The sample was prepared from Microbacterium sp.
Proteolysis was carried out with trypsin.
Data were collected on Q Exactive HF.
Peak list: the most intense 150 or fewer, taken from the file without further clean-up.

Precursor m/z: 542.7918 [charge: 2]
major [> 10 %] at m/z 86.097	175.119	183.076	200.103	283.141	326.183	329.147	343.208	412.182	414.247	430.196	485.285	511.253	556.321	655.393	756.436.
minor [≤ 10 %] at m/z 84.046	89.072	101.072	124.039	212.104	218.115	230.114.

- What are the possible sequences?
  [Acetyl]-SAQTVAAAPAR
Confidence in the match: very strong

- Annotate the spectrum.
  175.119 (y1) | 343.208 (y3) | 414.247 (y4) | 485.285 (y5) | 556.321 (y6) | 655.393 (y7) | 756.436 (y8) | 329.147 (b3) | 430.196 (b4) | 326.183 (y3-NH3) | 183.076 (b2-H2O) | 412.182 (b4-H2O) | 511.253 (b5-H2O) | 200.103 (AQ internal) | 212.104 (QT-H2O internal) | 230.114 (QT internal) | 84.046 (imm. Q-NH3) | 101.072 (imm. Q)

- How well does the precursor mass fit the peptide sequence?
  m/z (calc) = 542.7909; error = +1.6 ppm.

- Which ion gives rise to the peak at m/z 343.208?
  Peak at m/z 343.208, assigned y3: the last 3 residues (PAR), charge 1+.

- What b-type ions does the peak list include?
  b3 and b4.

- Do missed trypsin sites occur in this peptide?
  No missed cleavages.